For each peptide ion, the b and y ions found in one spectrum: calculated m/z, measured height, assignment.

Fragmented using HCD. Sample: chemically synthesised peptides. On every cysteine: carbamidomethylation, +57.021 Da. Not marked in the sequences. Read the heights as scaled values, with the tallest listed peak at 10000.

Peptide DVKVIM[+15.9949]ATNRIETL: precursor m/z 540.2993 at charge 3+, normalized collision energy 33
132.102(10000) = y1+
215.103(1833) = b2+
233.150(4167) = y2+
343.198(833) = b3+
351.696(833) = b6++
387.215(333) = b7++
442.266(3333) = b4+
555.350(2333) = b5+
572.811(1166) = b10++
629.353(833) = b11++
631.377(333) = y5+
693.874(1833) = b12++
702.385(500) = b6+
702.898(500) = y12++
744.398(667) = b13++
745.420(1666) = y6+
846.468(833) = y7+
917.505(1000) = y8+

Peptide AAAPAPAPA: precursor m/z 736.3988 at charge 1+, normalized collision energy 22
187.108(1300) = y2+
311.171(500) = b4+
355.198(7598) = y4+
382.208(1899) = b5+
426.235(200) = y5+
479.261(600) = b6+
523.287(10000) = y6+
550.298(9302) = b7+
594.325(2700) = y7+
647.351(200) = b8+

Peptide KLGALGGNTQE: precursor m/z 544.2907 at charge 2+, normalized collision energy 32
148.060(6602) = y1+
242.186(1500) = b2+
276.119(2400) = y2+
299.208(800) = b3+
370.245(2700) = b4+
377.167(800) = y3+
406.735(7202) = b9++
470.764(300) = b10++
483.329(6001) = b5+
540.350(2000) = b6+
597.372(3101) = b7+
605.253(300) = y6+
711.415(10000) = b8+
718.337(500) = y7+
812.462(5698) = b9+
846.395(200) = y9+
940.521(2900) = b10+

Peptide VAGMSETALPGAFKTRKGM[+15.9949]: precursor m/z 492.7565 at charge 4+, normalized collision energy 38
166.053(700) = y1+
171.113(1000) = b2+
223.075(200) = y2+
228.134(1000) = b3+
351.170(300) = y3+
359.175(200) = b4+
368.710(200) = y6++
370.203(1899) = y10+++
442.245(600) = y7++
446.207(100) = b5+
465.259(200) = y13+++
477.763(800) = y8++
506.274(2800) = y9++
507.271(700) = y4+
554.800(10000) = y10++
575.249(100) = b6+
608.318(1300) = y5+
611.342(700) = y11++
646.861(300) = y12++
676.297(200) = b7+
697.385(300) = y13++
736.413(900) = y6+
747.334(200) = b8+
883.482(600) = y7+
954.519(100) = y8+
1011.540(500) = y9+
1108.593(800) = y10+

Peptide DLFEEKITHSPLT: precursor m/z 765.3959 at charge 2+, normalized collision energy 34
120.066(700) = y1+
229.118(10000) = b2+
233.150(2000) = y2+
330.202(7598) = y3+
376.187(4299) = b3+
417.234(2100) = y4+
505.229(2100) = b4+
554.293(1300) = y5+
557.282(1100) = b9++
577.806(1200) = y10++
600.798(2200) = b10++
634.272(1100) = b5+
649.325(1400) = b11++
651.340(900) = y11++
655.341(1200) = y6+
705.867(600) = b12++
762.367(500) = b6+
768.425(700) = y7+
875.451(1700) = b7+
896.520(1100) = y8+
976.499(1600) = b8+
1025.563(1100) = y9+
1113.557(1100) = b9+
1154.605(1700) = y10+
1200.589(2900) = b10+
1301.674(700) = y11+

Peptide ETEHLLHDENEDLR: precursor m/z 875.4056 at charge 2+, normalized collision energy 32
175.119(1666) = y1+
288.203(10000) = y2+
497.199(2500) = b4+
610.283(4167) = b5+
695.839(3333) = y11++
723.367(1666) = b6+
775.358(2500) = y6+
890.385(3333) = y7+
1027.444(7500) = y8+
1140.528(6665) = y9+
1253.612(2500) = y10+
1462.608(2500) = b12+

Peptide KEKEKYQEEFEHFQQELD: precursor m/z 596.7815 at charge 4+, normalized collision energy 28
134.045(4800) = y1+
247.129(1200) = y2+
398.200(100) = b9+++
467.753(200) = b7++
532.275(300) = b8++
535.923(200) = b12+++
584.946(300) = b13+++
596.796(1300) = b9++
627.632(2600) = b14+++
643.377(100) = b5+
670.330(6299) = b10++
713.332(10000) = b16+++
734.851(200) = b11++
751.027(800) = b17+++
803.381(600) = b12++
876.915(800) = b13++
940.944(1100) = b14++
1004.974(600) = b15++
1069.495(1200) = b16++

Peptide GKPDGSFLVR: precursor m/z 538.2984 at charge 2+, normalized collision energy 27
175.119(200) = y1+
186.124(4299) = b2+
398.203(100) = b4+
445.740(10000) = y8++
509.788(200) = y9++
534.340(200) = y4+
678.393(1000) = y6+
793.420(700) = y7+
890.473(8198) = y8+

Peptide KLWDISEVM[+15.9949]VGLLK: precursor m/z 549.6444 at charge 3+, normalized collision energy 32
147.113(4500) = y1+
242.186(1333) = b2+
260.197(4333) = y2+
338.707(833) = y6++
372.208(333) = b6++
373.281(833) = y3+
388.241(2500) = y7++
428.266(1333) = b3+
430.302(5835) = y4+
486.263(333) = b8++
529.371(7334) = y5+
543.293(7002) = b4+
559.781(333) = b9++
656.377(5332) = b5+
676.406(10000) = y6+
743.409(1833) = b6+
775.475(4167) = y7+
872.451(4167) = b7+
904.517(1333) = y8+
971.520(1833) = b8+
991.549(1166) = y9+
1118.555(500) = b9+

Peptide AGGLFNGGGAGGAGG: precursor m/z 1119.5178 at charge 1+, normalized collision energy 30
186.087(3572) = b3+
261.119(2142) = y4+
299.171(6431) = b4+
318.141(4761) = y5+
389.178(2620) = y6+
446.199(2739) = y7+
503.221(4524) = y8+
560.242(10000) = y9+
617.304(2142) = b7+
674.285(7383) = y10+
802.384(3928) = b10+
821.354(3096) = y11+
916.427(2976) = b12+
987.464(3215) = b13+

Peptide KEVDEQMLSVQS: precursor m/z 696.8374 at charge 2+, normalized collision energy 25
106.050(400) = y1+
234.108(10000) = y2+
333.177(1700) = y3+
357.213(1100) = b3+
420.209(1600) = y4+
430.695(500) = b7++
472.240(500) = b4+
487.237(900) = b8++
530.753(2300) = b9++
533.293(600) = y5+
580.287(400) = b10++
601.283(1600) = b5+
644.316(1700) = b11++
664.333(700) = y6+
729.341(2500) = b6+
860.382(4199) = b7+
973.466(8901) = b8+
1060.498(6499) = b9+
1159.566(8301) = b10+